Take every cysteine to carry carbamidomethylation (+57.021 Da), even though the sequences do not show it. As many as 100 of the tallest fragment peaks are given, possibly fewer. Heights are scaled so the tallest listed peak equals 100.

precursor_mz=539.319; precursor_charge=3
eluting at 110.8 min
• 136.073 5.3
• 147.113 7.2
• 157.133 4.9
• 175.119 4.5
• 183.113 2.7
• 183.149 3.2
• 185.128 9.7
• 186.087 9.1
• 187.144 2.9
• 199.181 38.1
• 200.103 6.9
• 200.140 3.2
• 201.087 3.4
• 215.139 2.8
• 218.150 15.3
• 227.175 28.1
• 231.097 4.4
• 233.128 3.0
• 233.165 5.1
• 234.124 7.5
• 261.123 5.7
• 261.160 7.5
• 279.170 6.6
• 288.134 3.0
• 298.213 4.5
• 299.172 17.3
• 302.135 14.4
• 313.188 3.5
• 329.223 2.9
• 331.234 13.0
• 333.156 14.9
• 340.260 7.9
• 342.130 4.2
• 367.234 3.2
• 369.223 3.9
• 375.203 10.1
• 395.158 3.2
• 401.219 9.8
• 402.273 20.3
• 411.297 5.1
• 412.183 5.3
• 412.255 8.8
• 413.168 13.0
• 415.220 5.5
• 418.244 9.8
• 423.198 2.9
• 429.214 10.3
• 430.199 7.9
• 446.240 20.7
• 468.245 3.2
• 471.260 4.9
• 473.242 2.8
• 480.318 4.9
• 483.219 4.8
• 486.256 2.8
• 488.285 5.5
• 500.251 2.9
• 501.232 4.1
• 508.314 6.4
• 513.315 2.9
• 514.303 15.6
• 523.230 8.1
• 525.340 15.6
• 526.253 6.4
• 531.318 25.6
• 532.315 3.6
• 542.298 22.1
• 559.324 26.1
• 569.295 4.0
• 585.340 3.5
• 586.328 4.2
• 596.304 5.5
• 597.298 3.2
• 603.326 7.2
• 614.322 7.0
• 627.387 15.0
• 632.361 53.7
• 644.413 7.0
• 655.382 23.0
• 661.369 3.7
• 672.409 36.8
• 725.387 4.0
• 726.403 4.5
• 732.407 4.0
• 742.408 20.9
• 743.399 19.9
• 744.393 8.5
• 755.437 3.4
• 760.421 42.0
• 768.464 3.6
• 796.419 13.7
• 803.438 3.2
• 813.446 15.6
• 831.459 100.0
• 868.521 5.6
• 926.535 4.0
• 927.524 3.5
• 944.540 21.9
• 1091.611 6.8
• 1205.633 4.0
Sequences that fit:
  ILLANFLAQTEALAK: 0.99
Modified residues: none; Molecular formula: C75H126N18O21; Monoisotopic mass: 1614.9345 Da; Cleavages seen: 13 of 14; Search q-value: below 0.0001; Protein match: Glucose-6-phosphate isomerase (g.34573, A0A1B6EI91); Residues: 233-247; Precursor neutral mass: 1614.935 Da
Peak identities: [(147.113, "y1"), (157.133, "int(LA-CO)"), (185.128, "int(LA)"), (186.087, "int(AN)"), (199.181, "a2"), (200.103, "int(AQ)"), (200.140, "y2-H2O"), (201.087, "int(EA)"), (218.150, "y2"), (227.175, "b2"), (231.097, "int(TE)"), (233.165, "int(FL-CO)"), (261.160, "int(FL)"), (298.213, "int(LLA)"), (299.172, "int(LAN)"), (302.135, "int(TEA)"), (313.188, "int(LAQ)"), (331.234, "y3"), (333.156, "int(ANF)"), (340.260, "b3"), (375.203, "int(NFL)"), (402.273, "y4"), (411.297, "b4"), (412.255, "int(LLAN)"), (415.220, "int(TEAL)"), (446.240, "int(LANF)"), (508.314, "b5-NH3"), (525.340, "b5"), (531.318, "y5"), (603.326, "y11(2+)"), (632.361, "y6"), (644.413, "a6"), (655.382, "b6-NH3"), (672.409, "b6"), (742.408, "y7-H2O"), (743.399, "y7-NH3"), (760.421, "y7"), (768.464, "b7-NH3"), (813.446, "y8-H2O"), (831.459, "y8"), (926.535, "y9-H2O"), (927.524, "y9-NH3"), (944.540, "y9"), (1091.611, "y10")]

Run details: The sample: organism: Cuerna striata; material: spermatostyles (pooled from several males); extract: SDS-PAGE gel slice, in-gel tryptic digest; fraction: gel slice 3. The protease here was trypsin. Instrument: Orbitrap Fusion Lumos.